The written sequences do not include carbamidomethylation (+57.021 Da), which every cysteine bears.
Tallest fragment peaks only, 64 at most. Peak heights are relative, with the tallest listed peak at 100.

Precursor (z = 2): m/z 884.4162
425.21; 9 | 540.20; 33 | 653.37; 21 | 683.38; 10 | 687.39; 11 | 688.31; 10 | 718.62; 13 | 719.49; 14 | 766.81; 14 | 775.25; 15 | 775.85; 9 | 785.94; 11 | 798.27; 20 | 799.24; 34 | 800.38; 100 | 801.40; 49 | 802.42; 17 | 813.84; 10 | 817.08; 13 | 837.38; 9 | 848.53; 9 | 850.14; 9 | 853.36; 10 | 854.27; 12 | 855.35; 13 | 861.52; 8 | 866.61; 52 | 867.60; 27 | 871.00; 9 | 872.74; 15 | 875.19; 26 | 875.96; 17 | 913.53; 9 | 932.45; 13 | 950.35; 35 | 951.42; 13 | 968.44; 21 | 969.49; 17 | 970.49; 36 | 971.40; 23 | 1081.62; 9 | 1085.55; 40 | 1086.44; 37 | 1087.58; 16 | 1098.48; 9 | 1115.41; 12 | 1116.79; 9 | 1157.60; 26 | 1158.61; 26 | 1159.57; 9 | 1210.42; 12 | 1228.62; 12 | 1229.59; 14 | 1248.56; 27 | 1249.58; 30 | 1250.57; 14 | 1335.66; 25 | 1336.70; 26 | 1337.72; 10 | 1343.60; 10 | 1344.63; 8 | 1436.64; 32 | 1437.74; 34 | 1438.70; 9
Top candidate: SMITSYDGIFLDYSR (0.99)
Modifications: none
Formula: C79H118N18O26S
Calculated monoisotopic mass: 1766.8185 Da
Error: -0.4 ppm
Matched intensity: 50%
From protein: Glucose-6-phosphate isomerase (KP509_23G051400, A0A8T2RZS7)
Position in protein: 38-52
Observed mass: 1766.818 Da
Interpreted peaks: 800.38: y6, 801.40: y6 isotope, 1085.55: y9, 970.49: y8, 950.35: b9-H2O, 1437.74: y12 isotope, 540.20: y4, 1436.64: y12, 1248.56: y10, 1336.70: y11 isotope, 1335.66: y11, 971.40: y8 isotope, 968.44: b9, 653.37: y5, 798.27: b7, 951.42: b9-H2O isotope, 855.35: b8, 1115.41: b10, 1228.62: b11, 1343.60: b12, 683.38: b6, 425.21: y3, 837.38: b8-H2O, 913.53: y7, 1344.63: b12 isotope

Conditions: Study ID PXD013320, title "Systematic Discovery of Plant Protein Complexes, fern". Source species: Ceratopteris richardii. Frozen fronds powdered, extracted in Tris/NaCl/NP40 buffer, fractionated by SEC (BioSep SEC-s4000), SP3 bead digestion with trypsin, C18 desalting, Orbitrap Fusion data-dependent CID, 75 min gradient. Digestion protease: trypsin. Mass spectrometer: Orbitrap Fusion. Fragment masses are of low resolution, good to about 0.5 m/z.